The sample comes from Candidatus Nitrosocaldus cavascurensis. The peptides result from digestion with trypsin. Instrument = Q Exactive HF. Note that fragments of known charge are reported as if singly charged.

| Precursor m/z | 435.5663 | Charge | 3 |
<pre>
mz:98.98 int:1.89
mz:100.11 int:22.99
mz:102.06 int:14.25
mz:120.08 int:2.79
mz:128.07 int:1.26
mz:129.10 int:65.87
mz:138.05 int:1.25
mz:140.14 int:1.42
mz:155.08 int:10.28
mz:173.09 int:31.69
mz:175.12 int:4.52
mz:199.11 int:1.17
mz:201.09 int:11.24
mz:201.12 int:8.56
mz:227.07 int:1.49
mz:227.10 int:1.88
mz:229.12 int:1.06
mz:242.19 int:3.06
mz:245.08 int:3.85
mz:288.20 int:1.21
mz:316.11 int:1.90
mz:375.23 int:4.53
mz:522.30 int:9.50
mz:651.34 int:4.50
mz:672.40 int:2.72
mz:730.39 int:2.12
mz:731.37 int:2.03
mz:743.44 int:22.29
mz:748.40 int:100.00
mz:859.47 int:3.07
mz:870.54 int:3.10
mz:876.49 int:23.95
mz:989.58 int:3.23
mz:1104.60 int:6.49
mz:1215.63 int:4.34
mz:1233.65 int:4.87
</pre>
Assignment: AEDIKPEFSIR (confident)
Modifications: none
Formula: C58H93N15O19
Monoisotopic mass: 1303.6772 Da
Precursor mass error: -0.1 ppm
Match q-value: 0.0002
Order not fixed by the main ion series: none
Explained peaks:
ion	m/z
y6	748.40
a2	173.09
y7	876.49
imm E	102.06
b2	201.09
y4	522.30
SI internal	201.12
y9	1104.60
y10	1233.65
y3	375.23
y1	175.12
y5	651.34
y10-H2O	1215.63
ED internal	245.08
y8	989.58
y7-NH3	859.47
IK internal	242.19
imm F	120.08
y6-H2O	730.39
y6-NH3	731.37
b3	316.11
PE internal	227.10
ED-H2O internal	227.07
y2	288.20
PE-CO internal	199.11
DI internal	229.12